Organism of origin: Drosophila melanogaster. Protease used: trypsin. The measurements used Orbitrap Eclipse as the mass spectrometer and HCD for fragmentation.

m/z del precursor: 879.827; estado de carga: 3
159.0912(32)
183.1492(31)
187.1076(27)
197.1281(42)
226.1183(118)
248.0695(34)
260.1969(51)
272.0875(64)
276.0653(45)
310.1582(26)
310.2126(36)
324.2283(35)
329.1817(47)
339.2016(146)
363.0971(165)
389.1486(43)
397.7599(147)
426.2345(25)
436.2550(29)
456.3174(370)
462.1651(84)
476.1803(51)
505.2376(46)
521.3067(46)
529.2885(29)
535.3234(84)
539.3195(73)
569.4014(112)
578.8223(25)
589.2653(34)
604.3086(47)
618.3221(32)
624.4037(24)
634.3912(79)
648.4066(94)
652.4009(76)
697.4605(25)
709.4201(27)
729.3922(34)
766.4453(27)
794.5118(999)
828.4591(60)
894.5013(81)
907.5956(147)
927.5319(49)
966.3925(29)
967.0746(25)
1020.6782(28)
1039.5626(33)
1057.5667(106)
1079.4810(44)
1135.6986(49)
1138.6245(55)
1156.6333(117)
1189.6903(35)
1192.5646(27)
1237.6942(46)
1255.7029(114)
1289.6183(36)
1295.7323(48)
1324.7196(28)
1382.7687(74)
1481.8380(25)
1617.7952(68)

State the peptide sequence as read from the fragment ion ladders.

Precursor m/z = 879.827, charge = 3+, neutral mass = 2636.459 Da.

y ions read from the C-terminal end; the starting point is water plus a proton (19.018):
y2 260.1969: +241.1791 = maybe K + L/I; order not shown
y4 456.3174: +196.1205 = maybe P + V; order not shown
y5 569.4014: +113.0840 = L/I
y6 697.4605: +128.0591 = Q
y7 794.5118: +97.0513 = P
y8 907.5956: +113.0838 = L/I
y9 1020.6782: +113.0826 = L/I
y10 1135.6986: +115.0204 = D
y11 1295.7323: +160.0337 = C(+57.02)
y12 1382.7687: +87.0364 = S
y13 1481.8380: +99.0693 = V
Beyond the last y ion, up to the whole peptide (MH+): 1155.63 = an unresolved gap

The b-ion series, read from the N-terminus, with a start of 1.007 (one proton):
b? 329.1817: +328.1744 = an unresolved gap
b? 426.2345: +97.0528 = P
b? 539.3195: +113.0850 = L/I
b? 652.4009: +113.0814 = L/I
b? 709.4201: +57.0192 = G
b? 766.4453: +57.0252 = G
b? 894.5013: +128.0560 = Q
b? 1057.5667: +163.0654 = Y
b? 1156.6333: +99.0666 = V
b? 1255.7029: +99.0696 = V
b? 1617.7952: +362.0923 = an unresolved gap

What the steps support is {328.1744}PLLGGQYVVSC[Carbamidomethyl]DLLPQL{196.1205}{241.1791}; they leave the rest open. Mass does not tell L from I, so L stands for either.

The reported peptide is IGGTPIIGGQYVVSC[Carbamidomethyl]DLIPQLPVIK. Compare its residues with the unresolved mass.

The gap of 328.1744 is IGGT, calculated 328.175.
The gap of 196.1205 is PV, calculated 196.121.
The gap of 241.1791 is IK, calculated 241.179.
Calculated mass 2636.461 Da; observed 2636.459 Da.

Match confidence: near certain, 99%
Peak labels:
| m/z | ion |
|---|---|
| 794.5118 | y(7) |
| 456.3174 | y(4) |
| 363.0971 | internal SC[Carbamidomethyl]D |
| 397.7599 | y(7)++ |
| 907.5956 | y(8) |
| 339.2016 | internal IPQ |
| 226.1183 | internal PQ |
| 1156.6333 | b(12) |
| 1255.7029 | b(13) |
| 569.4014 | y(5) |
| 1057.5667 | b(11) |
| 648.4066 | internal PQLPVI |
| 535.3234 | internal PQLPV |
| 462.1651 | internal VSC[Carbamidomethyl]D |
| 894.5013 | b(10) |
| 634.3912 | b(7)-H2O |
| 652.4009 | b(7) |
| 1382.7687 | y(12) |
| 539.3195 | b(6) |
| 1617.7952 | b(16) |
| 1138.6245 | b(12)-H2O |
| 260.1969 | y(2) |
| 476.1803 | internal SC[Carbamidomethyl]DL |
| 1135.6986 | y(10) |
| 1295.7323 | y(11) |
| 329.1817 | b(4) |
| 1237.6942 | b(13)-H2O |
| 521.3067 | b(6)-H2O |
| 276.0653 | internal C[Carbamidomethyl]D |
| 389.1486 | internal C[Carbamidomethyl]DL |
| 197.1281 | internal PV |
| 310.2126 | internal LPV |
| 324.2283 | internal PII |
| 248.0695 | internal SC[Carbamidomethyl] |
| 1039.5626 | b(11)-H2O |
| 436.2550 | internal PQLP |
| 1324.7196 | b(14)-H2O |
| 1020.6782 | y(9) |
| 187.1076 | internal VS |
| 709.4201 | b(8) |
| 766.4453 | b(9) |
| 697.4605 | y(6) |
| 1481.8380 | y(13) |
| 426.2345 | b(5) |
| 624.4037 | a(7) |